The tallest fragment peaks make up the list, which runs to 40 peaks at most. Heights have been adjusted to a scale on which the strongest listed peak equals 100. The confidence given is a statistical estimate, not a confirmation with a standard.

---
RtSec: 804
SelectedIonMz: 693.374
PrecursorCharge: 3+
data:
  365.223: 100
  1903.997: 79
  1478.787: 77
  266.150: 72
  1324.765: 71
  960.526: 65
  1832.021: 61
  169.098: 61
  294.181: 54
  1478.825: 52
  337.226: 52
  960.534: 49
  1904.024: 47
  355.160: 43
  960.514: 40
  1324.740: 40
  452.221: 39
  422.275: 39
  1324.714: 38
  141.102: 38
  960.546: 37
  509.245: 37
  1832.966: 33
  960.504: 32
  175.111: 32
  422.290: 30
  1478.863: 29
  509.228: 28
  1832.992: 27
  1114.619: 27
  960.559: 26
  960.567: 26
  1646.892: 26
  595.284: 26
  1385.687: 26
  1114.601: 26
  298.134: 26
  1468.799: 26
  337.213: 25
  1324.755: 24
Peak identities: 175.111 = y2 +VG, 169.098 = b2 +AP, 266.150 = b3 +P, 365.223 = b4 +V, 1324.740 = b15, 1478.825 = b17 +PG, 1646.892 = b19 +PA, 1832.966 = b21 +EG, 1903.997 = b22 +A, 141.102 = a2, 337.226 = a4, 294.181 = int(PPV), 355.160 = int(GPAE), 422.275 = int(PPVK)
Shortlist:
1. APPVPPVKPGAGAANPGPAEGAVG (90%)
PTMs: none | Formula: C93H148N26O28 | Calculated monoisotopic mass: 2077.0956 Da | Taxon: Homo sapiens | Measured neutral mass: 2077.100 Da | Order taken from the database: A1-P2, P5-N15, P16-G17, P18-A19, E20-G21, V23-G24

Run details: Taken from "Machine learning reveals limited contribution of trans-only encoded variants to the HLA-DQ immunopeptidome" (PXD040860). Sampled organism(s): Homo sapiens. Conditions of this sample: run type: fraction series; strain: IHW09090; material: HLA-homozygous B lymphoblastoid cells; medium: RPMI with 15% fetal bovine serum and sodium pyruvate; extract: HLA-DQ-bound peptides (SPVL3 antibody affinity eluate); fraction: RP-HPLC fraction 18. These are peptides measured without any protease digest. Measurements were performed with TripleTOF 5600 as the instrument.